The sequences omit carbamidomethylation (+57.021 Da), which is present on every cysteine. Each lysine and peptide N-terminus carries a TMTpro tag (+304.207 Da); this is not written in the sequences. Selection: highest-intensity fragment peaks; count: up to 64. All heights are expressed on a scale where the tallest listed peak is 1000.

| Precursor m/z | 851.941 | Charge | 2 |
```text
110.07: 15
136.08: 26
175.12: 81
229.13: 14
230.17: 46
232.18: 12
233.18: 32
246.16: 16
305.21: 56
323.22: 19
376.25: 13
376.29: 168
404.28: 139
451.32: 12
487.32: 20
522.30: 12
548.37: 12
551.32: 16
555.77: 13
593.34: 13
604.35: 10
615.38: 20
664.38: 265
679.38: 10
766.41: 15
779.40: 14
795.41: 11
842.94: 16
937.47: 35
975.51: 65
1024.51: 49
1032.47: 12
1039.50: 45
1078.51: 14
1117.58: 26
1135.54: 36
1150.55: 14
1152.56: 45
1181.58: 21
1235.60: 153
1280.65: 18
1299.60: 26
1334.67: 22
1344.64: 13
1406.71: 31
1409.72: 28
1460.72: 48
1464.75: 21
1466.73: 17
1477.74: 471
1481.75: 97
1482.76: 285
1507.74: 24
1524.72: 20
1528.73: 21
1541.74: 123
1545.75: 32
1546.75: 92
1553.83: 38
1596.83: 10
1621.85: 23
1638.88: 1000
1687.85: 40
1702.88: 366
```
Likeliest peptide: VM(ox)QSSADAAYIAR (confident)
Monoisotopic mass: 1701.8681 Da
Bond coverage: 11 of 12
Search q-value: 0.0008
Taxon: Python bivittatus
Measured neutral mass: 1701.867 Da
Residues whose order the peaks leave open: S5-A6
Fragment ions: 136.08 imm. Y, 175.12 y_1, 229.13 y_2-NH3, 246.16 y_2, 305.21 intact tag, 376.29 a_1, 404.28 b_1, 487.32 b_2-CH4SO, 522.30 y_4, 551.32 b_2, 593.34 y_5, 615.38 b_3-CH4SO, 664.38 y_6, 679.38 b_3, 766.41 b_4, 779.40 y_7, 842.94 prec-H2O(2+), 937.47 y_9, 975.51 b_7-CH4SO, 1024.51 y_10, 1039.50 b_7, 1117.58 b_9-CH4SO, 1135.54 y_11-NH3, 1152.56 y_11, 1181.58 b_9, 1235.60 y_12-CH4SO, 1280.65 b_10-CH4SO, 1299.60 y_12, 1344.64 b_10, 1702.88 prec

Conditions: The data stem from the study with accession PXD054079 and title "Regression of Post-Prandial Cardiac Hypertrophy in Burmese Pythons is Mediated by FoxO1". Taxon: Python bivittatus. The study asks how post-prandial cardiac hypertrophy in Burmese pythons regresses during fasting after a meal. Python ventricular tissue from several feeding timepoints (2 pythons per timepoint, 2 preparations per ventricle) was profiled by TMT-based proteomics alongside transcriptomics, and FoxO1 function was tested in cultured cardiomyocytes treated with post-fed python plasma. Experimental condition: material: heart ventricle tissue; mixed: pooled feeding timepoints (TMT multiplex). The peptides come from proteins digested with trypsin. MS instrument: Q Exactive HF-X. These are deconvoluted peaks, so an ion of higher charge, the precursor included, can appear at its 1+ m/z.